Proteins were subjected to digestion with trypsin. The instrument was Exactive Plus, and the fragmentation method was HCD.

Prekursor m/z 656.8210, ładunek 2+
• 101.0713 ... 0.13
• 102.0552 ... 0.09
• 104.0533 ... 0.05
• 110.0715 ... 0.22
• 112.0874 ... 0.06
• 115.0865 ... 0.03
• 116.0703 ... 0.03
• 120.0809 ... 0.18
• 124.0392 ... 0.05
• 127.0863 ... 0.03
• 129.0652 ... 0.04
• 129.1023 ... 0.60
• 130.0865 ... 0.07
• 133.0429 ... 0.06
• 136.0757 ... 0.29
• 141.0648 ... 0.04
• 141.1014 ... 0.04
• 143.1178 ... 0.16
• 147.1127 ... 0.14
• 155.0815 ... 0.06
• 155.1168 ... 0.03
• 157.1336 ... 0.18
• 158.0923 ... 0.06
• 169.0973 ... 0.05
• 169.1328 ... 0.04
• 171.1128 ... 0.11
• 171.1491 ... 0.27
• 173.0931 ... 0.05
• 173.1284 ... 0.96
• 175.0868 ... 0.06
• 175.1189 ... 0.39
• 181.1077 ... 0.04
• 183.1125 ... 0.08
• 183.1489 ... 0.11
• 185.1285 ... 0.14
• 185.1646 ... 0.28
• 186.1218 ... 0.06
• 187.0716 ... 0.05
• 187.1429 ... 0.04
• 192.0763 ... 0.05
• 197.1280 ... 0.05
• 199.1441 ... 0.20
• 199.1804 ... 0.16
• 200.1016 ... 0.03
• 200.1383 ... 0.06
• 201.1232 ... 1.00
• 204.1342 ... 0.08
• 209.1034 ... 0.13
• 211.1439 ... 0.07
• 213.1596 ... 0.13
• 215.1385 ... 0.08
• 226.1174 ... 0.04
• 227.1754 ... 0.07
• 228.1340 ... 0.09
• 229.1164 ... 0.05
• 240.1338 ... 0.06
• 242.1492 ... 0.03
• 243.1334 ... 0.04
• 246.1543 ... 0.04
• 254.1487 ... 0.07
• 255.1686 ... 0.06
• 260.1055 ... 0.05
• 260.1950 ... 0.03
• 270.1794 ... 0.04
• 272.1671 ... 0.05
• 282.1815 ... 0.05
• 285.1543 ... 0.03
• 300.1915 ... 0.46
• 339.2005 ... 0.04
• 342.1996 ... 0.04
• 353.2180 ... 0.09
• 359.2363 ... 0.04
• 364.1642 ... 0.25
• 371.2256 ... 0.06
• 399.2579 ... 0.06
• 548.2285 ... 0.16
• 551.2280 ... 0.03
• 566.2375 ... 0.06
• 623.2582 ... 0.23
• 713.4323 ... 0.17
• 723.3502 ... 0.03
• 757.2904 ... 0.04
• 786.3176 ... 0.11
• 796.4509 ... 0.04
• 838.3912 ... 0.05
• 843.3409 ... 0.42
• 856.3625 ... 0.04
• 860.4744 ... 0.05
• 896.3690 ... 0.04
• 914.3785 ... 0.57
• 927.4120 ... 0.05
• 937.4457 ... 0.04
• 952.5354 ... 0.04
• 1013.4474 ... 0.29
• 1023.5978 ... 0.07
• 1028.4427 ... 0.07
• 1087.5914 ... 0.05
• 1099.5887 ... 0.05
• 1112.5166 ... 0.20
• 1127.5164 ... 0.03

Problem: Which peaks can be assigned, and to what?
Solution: y1 +K (147.1127), y2 +G (204.1342), y3 +C[Carbamidomethyl] (364.1642), y4 +W[Oxidation] (566.2375), y5 +G (623.2582), y6 +Y (786.3176), y7 +G (843.3409), y8 +A (914.3785), y9 +V (1013.4474), y10 +V (1112.5166), b2 +TV (201.1232), b3 +V (300.1915), b4 +V (399.2579), y1-H2O (129.1023), y1-NH3 (130.0865), y2-H2O (186.1218), y4-H2O (548.2285), b2-H2O (183.1125), b3-H2O (282.1815), a2 (173.1284), AG-CO internal (101.0713), AG internal (129.0652), VA-CO internal (143.1178), VA internal (171.1128), VV-CO internal (171.1491), VV internal (199.1441), VAG internal (228.1340), VVA internal (270.1794), imm(C(cam)) (133.0429), imm(Y) (136.0757)

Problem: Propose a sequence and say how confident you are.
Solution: TVVVAGYGW[Oxidation]C[Carbamidomethyl]GK
Match probability: 90%

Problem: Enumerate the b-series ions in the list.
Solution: b2, b3 and b4.

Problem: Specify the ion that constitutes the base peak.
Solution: What appears at m/z 201.1232 is b2, namely the first 2 residues (TV), charge 1+.

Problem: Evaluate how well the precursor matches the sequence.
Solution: A theoretical m/z of 656.8214 puts the error at -0.5 ppm.